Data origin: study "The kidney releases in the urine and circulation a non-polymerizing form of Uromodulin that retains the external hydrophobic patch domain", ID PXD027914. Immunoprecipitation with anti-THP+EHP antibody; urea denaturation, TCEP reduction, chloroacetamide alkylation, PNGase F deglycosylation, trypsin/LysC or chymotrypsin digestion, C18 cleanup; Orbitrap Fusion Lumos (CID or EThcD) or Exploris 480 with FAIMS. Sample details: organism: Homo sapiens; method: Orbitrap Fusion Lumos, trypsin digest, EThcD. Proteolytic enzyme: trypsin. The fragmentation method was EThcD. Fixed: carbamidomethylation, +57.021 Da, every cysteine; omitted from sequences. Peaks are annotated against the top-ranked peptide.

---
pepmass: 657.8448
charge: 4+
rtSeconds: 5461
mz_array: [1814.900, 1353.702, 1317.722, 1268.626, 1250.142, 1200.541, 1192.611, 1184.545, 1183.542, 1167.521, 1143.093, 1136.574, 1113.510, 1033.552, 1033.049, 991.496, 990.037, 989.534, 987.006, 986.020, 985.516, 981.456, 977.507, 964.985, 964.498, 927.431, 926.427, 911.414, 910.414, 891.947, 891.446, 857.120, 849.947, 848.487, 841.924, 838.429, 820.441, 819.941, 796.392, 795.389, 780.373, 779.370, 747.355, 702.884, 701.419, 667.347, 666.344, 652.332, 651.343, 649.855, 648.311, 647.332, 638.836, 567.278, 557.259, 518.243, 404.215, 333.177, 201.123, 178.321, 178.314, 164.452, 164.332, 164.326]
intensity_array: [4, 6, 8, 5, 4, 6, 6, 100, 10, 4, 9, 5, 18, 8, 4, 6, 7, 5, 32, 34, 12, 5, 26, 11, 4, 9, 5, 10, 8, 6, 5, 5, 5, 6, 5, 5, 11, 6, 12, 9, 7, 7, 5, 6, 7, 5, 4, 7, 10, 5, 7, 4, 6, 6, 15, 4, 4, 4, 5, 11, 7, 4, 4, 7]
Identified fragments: {"991.496": "z(9)", "638.836": "z(12)++", "702.884": "z(13)++", "891.446": "z(16)++", "964.985": "z(17)++", "1192.611": "z(21)++", "838.429": "z(22)+++", "701.419": "c(6)", "848.487": "c(7)", "1353.702": "c(11)", "819.941": "c(14)++", "989.534": "c(17)++", "1033.049": "c(18)++", "1143.093": "c(20)++", "1250.142": "c(22)++", "201.123": "a(2)", "820.441": "c(14)++ iso1", "891.947": "z(16)++ iso1", "990.037": "c(17)++ iso1", "1033.552": "c(18)++ iso1"}
Proposed sequence: VELDVKFDFDKSVVKPNSYGDVK
Match probability: 0.99
Mods: none | Calculated mass: 2627.3483 Da | Error: +0.7 ppm | Share of listed intensity explained: 21% | Cleavages seen: 11 of 22 | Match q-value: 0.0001
Another precursor seems to contribute: ISWMEVYAGEK, 2+, precursor 656.82. Ions: y(3) 333.177, y(4) 404.215, b(4) 518.243, y(5) 567.278, y(6) 666.344, y(7) 795.389, y(8) 926.427